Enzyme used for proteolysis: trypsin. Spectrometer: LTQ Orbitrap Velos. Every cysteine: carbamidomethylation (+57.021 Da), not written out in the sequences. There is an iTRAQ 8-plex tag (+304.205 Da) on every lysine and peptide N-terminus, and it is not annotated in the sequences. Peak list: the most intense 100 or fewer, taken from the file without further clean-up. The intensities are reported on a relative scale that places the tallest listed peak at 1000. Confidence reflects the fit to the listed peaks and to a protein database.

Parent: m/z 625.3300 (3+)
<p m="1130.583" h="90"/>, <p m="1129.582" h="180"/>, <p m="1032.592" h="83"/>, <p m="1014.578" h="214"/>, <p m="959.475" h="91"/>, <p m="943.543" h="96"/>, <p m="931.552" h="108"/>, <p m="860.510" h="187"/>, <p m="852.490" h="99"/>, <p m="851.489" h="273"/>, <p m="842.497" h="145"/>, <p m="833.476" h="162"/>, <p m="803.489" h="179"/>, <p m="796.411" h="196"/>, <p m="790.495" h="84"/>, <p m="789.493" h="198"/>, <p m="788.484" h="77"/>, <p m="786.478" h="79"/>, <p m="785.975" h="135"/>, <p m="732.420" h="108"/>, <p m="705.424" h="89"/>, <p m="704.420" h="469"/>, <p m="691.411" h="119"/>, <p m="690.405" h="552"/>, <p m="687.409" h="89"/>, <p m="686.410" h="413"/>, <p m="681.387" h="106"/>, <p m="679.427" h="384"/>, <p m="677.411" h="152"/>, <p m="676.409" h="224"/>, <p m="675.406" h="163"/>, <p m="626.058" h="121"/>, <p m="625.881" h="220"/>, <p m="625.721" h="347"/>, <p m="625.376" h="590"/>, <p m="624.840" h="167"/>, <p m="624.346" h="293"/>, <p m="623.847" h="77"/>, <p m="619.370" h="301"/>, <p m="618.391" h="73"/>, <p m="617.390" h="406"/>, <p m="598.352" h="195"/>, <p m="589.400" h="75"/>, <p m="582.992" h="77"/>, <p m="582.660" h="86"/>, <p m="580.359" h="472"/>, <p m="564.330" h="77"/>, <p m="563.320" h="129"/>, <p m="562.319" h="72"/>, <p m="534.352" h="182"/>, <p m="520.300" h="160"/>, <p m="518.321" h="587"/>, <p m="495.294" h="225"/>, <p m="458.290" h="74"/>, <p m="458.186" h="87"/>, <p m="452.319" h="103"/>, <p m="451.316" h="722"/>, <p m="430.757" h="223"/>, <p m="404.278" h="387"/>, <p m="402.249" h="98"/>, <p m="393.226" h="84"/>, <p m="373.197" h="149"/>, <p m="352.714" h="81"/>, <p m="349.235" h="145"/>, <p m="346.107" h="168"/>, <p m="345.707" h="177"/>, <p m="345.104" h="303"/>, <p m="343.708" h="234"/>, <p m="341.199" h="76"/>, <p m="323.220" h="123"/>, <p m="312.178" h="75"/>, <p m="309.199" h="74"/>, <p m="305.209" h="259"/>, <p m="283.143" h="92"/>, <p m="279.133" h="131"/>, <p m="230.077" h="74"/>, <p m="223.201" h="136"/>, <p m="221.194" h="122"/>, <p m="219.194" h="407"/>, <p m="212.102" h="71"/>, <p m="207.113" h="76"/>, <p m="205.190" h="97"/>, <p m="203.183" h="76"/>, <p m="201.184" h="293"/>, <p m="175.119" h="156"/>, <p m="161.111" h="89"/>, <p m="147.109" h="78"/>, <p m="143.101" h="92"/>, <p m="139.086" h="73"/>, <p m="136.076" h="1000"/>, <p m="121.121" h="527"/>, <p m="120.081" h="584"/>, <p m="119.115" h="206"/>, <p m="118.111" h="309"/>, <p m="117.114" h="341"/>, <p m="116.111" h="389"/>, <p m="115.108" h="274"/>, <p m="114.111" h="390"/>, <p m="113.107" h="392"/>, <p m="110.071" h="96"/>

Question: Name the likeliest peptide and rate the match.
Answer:
  VNVSFYDM(+15.99)M(+15.99)K 99%

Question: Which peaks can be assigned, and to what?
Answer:
113.107  reporter ion
114.111  reporter ion
115.108  reporter ion
116.111  reporter ion
117.114  reporter ion
118.111  reporter ion
119.115  reporter ion
121.121  reporter ion
136.076  imm. Y
305.209  tag ion
341.199  y3-CH4SO²⁺
373.197  y3²⁺
404.278  b1
451.316  y1
452.319  y1+i
518.321  b2
534.352  y2-CH4SO
589.400  a3
598.352  y2
617.390  b3
618.391  b3+i
681.387  y3-CH4SO
686.410  b4-H2O
687.409  b4-H2O+i
704.420  b4
705.424  b4+i
796.411  y4-CH4SO
833.476  b5-H2O
851.489  b5
852.490  b5+i
959.475  y5-CH4SO
1129.582  b7
1130.583  b7+i

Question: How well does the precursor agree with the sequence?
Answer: theoretical_mz=625.3264; error=+5.7 ppm.

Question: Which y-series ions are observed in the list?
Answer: y1, y2 and y3.

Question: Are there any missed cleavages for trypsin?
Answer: No missed sites.

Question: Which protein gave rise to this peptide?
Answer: Translation initiation factor beta propellor-like domain-containing protein (PTTT1_LOCUS53453, A0A8J9TFC3), residues 108 to 117.